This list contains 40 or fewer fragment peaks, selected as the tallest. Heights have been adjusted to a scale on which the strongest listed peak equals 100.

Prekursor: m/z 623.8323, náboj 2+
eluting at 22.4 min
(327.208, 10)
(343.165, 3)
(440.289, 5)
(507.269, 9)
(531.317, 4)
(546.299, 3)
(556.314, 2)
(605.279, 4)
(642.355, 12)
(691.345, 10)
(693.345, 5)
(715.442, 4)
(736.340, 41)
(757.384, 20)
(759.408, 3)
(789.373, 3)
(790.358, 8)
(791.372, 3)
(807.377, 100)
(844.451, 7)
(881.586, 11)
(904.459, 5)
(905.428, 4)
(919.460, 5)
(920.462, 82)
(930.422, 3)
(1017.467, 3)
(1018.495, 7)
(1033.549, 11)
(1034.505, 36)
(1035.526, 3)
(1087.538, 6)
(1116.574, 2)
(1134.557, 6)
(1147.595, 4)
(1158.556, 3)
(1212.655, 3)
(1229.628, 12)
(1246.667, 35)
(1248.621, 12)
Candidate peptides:
- VNIIANDQGFR: 99%
Modified residues: none
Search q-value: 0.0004
Neutral mass: 1245.650 Da
Annotated peaks:
- 807.377: y7
- 920.462: y8
- 736.340: y6
- 1246.667: parent
- 1033.549: y9
- 327.208: b3
- 507.269: y4
- 790.358: y7-NH3
- 440.289: b4
- 1147.595: y10
- 789.373: y7-H2O

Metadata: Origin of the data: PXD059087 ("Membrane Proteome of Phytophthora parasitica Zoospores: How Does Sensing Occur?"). The material is from Phytophthora nicotianae. The sample: material: zoospore flagella membrane fraction; time: zoospore stage; medium: V8 liquid medium, then 2% water agar for 7 days, zoospores released in water; extract: membrane-enriched (Mem-PER), SDS-PAGE gel band in-gel tryptic digest. Proteins were proteolysed with trypsin. Analysis was carried out on timsTOF Pro.